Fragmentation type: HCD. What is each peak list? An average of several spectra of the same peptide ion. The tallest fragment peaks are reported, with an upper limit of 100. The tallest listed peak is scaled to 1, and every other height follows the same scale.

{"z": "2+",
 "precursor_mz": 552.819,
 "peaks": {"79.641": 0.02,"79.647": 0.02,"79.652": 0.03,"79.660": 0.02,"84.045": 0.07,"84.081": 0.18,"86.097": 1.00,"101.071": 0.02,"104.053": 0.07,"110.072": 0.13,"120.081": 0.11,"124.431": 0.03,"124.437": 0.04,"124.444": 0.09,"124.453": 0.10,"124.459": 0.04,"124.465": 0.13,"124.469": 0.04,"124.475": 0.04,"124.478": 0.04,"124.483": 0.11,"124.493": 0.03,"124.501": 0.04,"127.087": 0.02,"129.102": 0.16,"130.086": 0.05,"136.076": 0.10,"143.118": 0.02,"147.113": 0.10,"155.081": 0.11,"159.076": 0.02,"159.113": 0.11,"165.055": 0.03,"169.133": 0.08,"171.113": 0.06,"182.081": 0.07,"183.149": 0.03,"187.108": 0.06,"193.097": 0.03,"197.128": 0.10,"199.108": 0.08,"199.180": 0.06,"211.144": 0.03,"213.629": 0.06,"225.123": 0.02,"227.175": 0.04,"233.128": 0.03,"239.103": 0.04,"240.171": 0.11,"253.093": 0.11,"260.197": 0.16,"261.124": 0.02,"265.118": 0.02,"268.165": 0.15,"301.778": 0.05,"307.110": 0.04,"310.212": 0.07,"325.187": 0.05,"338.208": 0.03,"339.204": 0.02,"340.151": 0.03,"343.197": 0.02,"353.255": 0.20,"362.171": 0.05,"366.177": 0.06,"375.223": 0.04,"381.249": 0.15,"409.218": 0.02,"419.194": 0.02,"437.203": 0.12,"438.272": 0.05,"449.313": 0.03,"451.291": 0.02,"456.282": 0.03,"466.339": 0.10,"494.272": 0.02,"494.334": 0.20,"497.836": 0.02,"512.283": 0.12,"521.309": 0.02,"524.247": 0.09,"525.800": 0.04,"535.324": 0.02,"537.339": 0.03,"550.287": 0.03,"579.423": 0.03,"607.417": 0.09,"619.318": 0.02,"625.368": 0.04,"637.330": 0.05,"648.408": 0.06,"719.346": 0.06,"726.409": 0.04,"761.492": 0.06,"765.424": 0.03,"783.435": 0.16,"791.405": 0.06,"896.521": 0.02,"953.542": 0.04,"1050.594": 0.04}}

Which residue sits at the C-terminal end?
Y = tyrosine.

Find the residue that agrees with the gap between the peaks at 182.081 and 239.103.
The difference is 57.022, which corresponds to glycine (G), residue mass 57.021.

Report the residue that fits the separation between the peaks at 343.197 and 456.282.
The spacing of 113.085 matches leucine or isoleucine (L/I), whose residue mass is 113.084.

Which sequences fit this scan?
SVVGLVIPTGY
Est. probability: 0.99

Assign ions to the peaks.
immonium L/I at 86.097, immonium Y at 136.076, a2 at 159.113, y1 at 182.081, b2 at 187.108, y2 at 239.103, b3-H2O at 268.165, VIP internal at 310.212, b4-H2O at 325.187, y3 at 340.151, b4 at 343.197, y4-H2O at 419.194, y4 at 437.203, b5-H2O at 438.272, b5 at 456.282, b6-H2O at 537.339, y5 at 550.287

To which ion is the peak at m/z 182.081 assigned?
m/z: 182.081 | Ion: y1 | Description: the last residue (Y), charge 1+

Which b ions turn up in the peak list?
b2, b4 and b5.

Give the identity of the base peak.
The signal at m/z 86.097 is annotated immonium L/I: the immonium ion of leucine or isoleucine.